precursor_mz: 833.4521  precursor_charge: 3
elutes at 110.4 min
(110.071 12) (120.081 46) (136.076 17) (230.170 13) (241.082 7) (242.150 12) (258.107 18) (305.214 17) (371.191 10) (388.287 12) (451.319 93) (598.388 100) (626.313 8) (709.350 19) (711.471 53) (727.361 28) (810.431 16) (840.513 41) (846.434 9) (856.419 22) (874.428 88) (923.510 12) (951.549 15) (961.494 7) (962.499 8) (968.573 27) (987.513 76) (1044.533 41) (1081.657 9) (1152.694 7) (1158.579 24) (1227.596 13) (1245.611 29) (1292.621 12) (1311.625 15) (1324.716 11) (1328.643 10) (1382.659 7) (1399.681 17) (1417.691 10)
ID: [+304.2071]-M[+15.9949]SSTFIGNSTAIQELFK[+304.2071] [99%]
Modifications: a TMTpro tag on the N-terminus, oxidation on M1 and a TMTpro tag on K17
Formula: C99[13C]14H182N22[15N]4O34S
Theoretical neutral mass: 2497.3384 Da
Matched intensity: 88%
Bonds covered: 14 of 16
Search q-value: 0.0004
Observed mass: 2497.334 Da
Stretches of unproven order: M1-S3
Peak identities:
* 451.319 = y1
* 598.388 = y2
* 711.471 = y3
* 840.513 = y4
* 968.573 = y5
* 1081.657 = y6
* 1152.694 = y7
* 626.313 = b3
* 727.361 = b4
* 874.428 = b5
* 987.513 = b6
* 1044.533 = b7
* 1158.579 = b8
* 1245.611 = b9
* 1417.691 = b11
* 951.549 = y5-NH3
* 709.350 = b4-H2O
* 810.431 = b5-CH4SO
* 856.419 = b5-H2O
* 923.510 = b6-CH4SO
* 1227.596 = b9-H2O
* 1328.643 = b10-H2O
* 1399.681 = b11-H2O
* 846.434 = a5
* 242.150 = internal-IQ
* 258.107 = internal-QE
* 371.191 = internal-IQE
* 120.081 = imm. F
* 305.214 = cleaved tag

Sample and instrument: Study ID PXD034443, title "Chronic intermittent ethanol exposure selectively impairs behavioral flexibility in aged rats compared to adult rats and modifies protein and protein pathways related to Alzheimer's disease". The specimen is from Rattus norvegicus. Experimental condition: material: hippocampus; time: young adult (8 weeks old at start); extract: phosphopeptide enrichment; tmt mix: ethanol gavage and water gavage rats; fraction: 10. The sample was digested using trypsin. Run on Q Exactive HF.